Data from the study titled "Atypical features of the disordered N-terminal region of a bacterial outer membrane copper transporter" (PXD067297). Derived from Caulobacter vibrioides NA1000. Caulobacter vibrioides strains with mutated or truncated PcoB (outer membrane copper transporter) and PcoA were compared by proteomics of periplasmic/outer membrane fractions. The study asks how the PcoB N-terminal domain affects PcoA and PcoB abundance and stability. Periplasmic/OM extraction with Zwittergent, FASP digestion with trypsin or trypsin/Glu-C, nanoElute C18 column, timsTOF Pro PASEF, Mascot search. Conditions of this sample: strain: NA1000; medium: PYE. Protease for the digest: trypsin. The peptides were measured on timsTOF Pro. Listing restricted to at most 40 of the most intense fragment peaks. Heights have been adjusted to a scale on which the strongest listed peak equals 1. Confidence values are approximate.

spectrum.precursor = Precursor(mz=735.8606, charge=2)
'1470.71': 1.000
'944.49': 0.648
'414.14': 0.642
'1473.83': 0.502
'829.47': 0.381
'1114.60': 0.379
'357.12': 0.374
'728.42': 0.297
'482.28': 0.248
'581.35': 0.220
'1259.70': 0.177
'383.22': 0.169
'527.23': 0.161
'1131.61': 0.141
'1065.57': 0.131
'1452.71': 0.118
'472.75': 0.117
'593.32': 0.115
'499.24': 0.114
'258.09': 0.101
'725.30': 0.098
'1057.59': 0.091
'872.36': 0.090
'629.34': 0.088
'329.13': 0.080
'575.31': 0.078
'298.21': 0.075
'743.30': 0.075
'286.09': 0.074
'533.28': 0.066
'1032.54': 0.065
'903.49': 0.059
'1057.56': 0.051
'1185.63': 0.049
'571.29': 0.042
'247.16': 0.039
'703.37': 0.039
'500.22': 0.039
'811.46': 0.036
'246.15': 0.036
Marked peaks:
246.15  y2 +AR
383.22  y3 +H
482.28  y4 +V
581.35  y5 +V
728.42  y6 +F
829.47  y7 +T
944.49  y8 +D
472.75  y8^2+
1057.59  y9 +I
1114.60  y10 +G
1185.63  y11 +A
593.32  y11^2+
286.09  b3 +C[Pyro-carbamidomethyl]AA
357.12  b4 +A
414.14  b5 +G
527.23  b6 +I
743.30  b8 +DT
811.46  y7-18
725.30  b8-18
872.36  b9-18
258.09  a3
329.13  a4
1470.71  prec
Possible identities:
1. C[Pyro-carbamidomethyl]AAAGIDTFVVHAR	0.70
2. anything else	0.30
Precursor neutral mass: 1469.707 Da